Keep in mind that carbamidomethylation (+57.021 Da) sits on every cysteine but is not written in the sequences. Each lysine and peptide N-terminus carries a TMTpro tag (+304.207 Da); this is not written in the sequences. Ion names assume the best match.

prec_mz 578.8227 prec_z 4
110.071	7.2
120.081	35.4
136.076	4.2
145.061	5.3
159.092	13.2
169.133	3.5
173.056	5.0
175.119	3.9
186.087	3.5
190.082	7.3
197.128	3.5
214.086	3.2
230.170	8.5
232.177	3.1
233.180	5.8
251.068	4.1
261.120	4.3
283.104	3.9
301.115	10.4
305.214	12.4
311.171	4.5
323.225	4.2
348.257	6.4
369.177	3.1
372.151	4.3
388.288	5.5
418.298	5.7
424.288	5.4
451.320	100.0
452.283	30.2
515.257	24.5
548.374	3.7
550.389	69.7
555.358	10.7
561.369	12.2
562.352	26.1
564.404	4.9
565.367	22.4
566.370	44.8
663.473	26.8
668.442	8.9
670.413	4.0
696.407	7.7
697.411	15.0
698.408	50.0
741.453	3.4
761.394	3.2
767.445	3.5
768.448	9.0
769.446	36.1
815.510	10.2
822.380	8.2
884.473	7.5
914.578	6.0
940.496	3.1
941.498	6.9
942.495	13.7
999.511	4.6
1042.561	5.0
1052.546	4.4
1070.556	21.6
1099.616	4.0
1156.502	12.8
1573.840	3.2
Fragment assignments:
- y1, 451.320
- Imm-F, 120.081
- y2-NH3, 562.352
- Imm-W, 159.092
- intact tag, 305.214
- y2-H2O, 561.369
- b2, 555.358
- b4, 815.510
- b3, 668.442
- Imm-H, 110.071
- b5, 914.578
- b1, 418.298
- int(QQD), 372.151
Proposed sequence: IHLFVQQDDWFQK [99%]
Mods: only the fixed ones | Formula: C97[13C]14H164N22[15N]4O27 | Matched intensity: 31% | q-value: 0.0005 | Organism: Rattus norvegicus | Order not fixed by the main ion series: Q6-Q12

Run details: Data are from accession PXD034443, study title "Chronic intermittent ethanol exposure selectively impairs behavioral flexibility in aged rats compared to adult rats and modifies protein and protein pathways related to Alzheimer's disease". Taxonomy: Rattus norvegicus. Young adult (8 weeks) and aged (70 weeks) rats received ethanol or water by gavage every other day ten times, then were tested for spatial memory and behavioral flexibility. Hippocampal proteomes and phosphoproteomes were compared between ethanol- and water-treated rats within each age group using TMTpro multiplexing, with one plex per age group fractionated into many runs. Recorded for this sample: material: hippocampus; time: aged (70 weeks old at start); tmt mix: ethanol gavage and water gavage rats; fraction: 16. Proteins were proteolysed with trypsin. The instrument in this experiment was Q Exactive HF.